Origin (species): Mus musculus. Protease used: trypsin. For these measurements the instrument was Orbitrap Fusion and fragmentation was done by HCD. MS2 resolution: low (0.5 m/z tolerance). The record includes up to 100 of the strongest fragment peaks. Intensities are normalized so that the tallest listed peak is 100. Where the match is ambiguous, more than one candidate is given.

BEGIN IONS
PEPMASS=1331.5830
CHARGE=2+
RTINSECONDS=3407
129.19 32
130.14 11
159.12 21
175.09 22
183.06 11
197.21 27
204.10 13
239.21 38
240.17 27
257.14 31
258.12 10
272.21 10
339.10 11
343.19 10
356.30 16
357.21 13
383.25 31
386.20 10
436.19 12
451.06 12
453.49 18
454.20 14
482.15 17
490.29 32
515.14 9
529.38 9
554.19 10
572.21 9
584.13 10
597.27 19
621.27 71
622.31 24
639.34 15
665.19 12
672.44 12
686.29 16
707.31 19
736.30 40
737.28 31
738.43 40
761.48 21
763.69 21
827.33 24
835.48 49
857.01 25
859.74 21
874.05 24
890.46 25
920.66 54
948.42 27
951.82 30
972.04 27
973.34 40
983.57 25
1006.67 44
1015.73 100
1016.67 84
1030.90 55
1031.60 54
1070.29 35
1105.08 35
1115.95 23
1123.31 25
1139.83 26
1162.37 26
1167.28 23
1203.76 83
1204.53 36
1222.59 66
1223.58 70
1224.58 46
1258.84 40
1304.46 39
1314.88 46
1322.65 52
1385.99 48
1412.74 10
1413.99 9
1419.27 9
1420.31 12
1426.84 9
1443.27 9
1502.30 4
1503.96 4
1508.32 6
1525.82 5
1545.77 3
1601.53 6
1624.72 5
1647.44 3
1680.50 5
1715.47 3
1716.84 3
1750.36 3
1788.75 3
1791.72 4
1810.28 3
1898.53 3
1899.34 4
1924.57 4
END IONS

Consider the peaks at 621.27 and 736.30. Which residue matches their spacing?
Gap of 115.03 observed, consistent with residue mass 115.03 for aspartate (D).

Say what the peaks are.
imm(W) at 159.12, y1 at 175.09, b2-H2O at 239.21, b2 at 257.14, y2-NH3 at 272.21, y3-NH3 at 386.20, b4-NH3 at 436.19, b4 at 453.49, y4 at 490.29, y5 at 621.27, b5 at 639.34, y6 at 736.30, b6 at 738.43, y7 or b7-H2O at 835.48, y8 at 948.42, y20^2+ at 1203.76, precursor-H2O^2+ at 1322.65, y14 at 1680.50, y15-H2O at 1791.72, y16 at 1924.57

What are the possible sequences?
KQPVWVDEDDEDEEIVDMSNNR - 99%